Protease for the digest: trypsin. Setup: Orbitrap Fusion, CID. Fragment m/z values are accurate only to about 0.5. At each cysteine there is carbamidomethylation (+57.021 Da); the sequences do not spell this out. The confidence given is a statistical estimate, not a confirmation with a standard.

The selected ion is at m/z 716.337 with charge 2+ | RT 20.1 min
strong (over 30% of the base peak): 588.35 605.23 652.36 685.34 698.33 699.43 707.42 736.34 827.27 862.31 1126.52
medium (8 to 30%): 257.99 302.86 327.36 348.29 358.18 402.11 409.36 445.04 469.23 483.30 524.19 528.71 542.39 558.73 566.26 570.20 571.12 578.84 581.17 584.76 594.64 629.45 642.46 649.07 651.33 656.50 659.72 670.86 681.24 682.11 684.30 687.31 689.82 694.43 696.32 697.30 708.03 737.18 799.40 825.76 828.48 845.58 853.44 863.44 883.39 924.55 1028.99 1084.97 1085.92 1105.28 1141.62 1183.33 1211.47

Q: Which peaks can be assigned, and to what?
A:
327.36,b3
348.29,y4
570.20,b5
605.23,y6
659.72,y12^2
707.42,precursor-H2O^2
827.27,b7
862.31,y8
863.44,y8 13C
924.55,b8
1105.28,y10
1141.62,b10
1211.47,b11-NH3

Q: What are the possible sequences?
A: IGRNEPCPCGSGK (0.99)

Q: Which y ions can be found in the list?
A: y4, y6, y8, y10 and y12.

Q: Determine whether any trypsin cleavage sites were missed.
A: The count is 1, after R3.

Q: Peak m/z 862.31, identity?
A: m/z 862.31 is due to y8, that is, the last 8 residues (PCPCGSGK), charge 1+.